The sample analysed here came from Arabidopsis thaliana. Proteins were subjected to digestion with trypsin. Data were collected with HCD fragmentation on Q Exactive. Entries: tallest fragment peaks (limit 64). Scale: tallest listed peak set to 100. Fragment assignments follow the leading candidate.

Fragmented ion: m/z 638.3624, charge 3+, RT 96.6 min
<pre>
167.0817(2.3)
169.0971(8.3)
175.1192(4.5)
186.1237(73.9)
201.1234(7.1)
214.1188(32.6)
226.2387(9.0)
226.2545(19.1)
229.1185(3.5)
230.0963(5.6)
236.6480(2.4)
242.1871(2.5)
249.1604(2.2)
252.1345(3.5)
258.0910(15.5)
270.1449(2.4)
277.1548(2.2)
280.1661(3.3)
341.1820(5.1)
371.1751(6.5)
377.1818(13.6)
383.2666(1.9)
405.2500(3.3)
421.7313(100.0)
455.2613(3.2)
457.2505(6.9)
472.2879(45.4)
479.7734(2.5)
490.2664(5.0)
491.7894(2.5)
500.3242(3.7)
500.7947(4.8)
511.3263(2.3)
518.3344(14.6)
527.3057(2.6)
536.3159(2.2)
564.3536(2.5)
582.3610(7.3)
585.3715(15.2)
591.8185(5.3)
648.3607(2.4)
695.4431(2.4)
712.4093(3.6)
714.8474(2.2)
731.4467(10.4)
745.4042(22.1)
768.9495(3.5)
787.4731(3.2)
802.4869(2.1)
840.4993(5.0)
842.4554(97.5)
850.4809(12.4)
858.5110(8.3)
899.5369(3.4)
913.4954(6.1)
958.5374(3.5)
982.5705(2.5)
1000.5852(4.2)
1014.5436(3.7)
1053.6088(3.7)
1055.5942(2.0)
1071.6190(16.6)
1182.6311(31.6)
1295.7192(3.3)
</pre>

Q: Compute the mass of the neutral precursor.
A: (m/z − 1.00728) × 3 = 1912.065 Da.

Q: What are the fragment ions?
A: 421.73 = y7++ | 842.46 = y7 | 186.12 = a2 | 472.29 = y4 | 214.12 = b2 | 1182.63 = y11 | 745.40 = y6 | 1071.62 = b10 | 258.09 = int PC(+57.02) | 585.37 = y5 | 518.33 = int YIKI | 377.18 = b3 | 850.48 = y15++ | 731.45 = b6 | 169.10 = int PA | 201.12 = int SI | 457.25 = y8++ | 371.18 = int PC(+57.02)I | 913.50 = y8 | 230.10 = int PC(+57.02)-CO | 591.82 = y11++ | 341.18 = int PATA | 490.27 = b4 | 500.79 = b9++ | 175.12 = y1 | 1000.59 = b9 | 1053.61 = b10-H2O | 1014.54 = y9 | 712.41 = y13++ | 252.13 = int PAT-H2O | 768.95 = y14++ | 899.54 = b8 | 405.25 = int YIK | 1295.72 = y12 | 455.26 = y4-NH3 | 527.31 = b10-H2O++ | 982.57 = b9-H2O | 242.19 = int IK | 491.79 = b9-H2O++ | 236.65 = y4++ | 648.36 = y12++ | 270.14 = int PAT | 536.32 = b10++ | 277.15 = int YI | 249.16 = int YI-CO

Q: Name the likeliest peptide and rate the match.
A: NVYIKIPATAPC(+57.02)IPSIR
Confidence in the match: almost certain

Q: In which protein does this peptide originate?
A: Transaldolase (AN1_LOCUS22108, A0A654G0W2), residues 205 to 221 (shared; other genes: 1).

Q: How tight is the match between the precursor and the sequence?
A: m/z (calc) = 638.3608; error = +2.6 ppm.

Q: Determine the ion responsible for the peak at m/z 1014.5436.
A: Identity of m/z 1014.5436: y9 - the last 9 residues (TAPCIPSIR), charge 1+.

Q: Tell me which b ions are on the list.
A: b2, b3, b4, b6, b8, b9 and b10.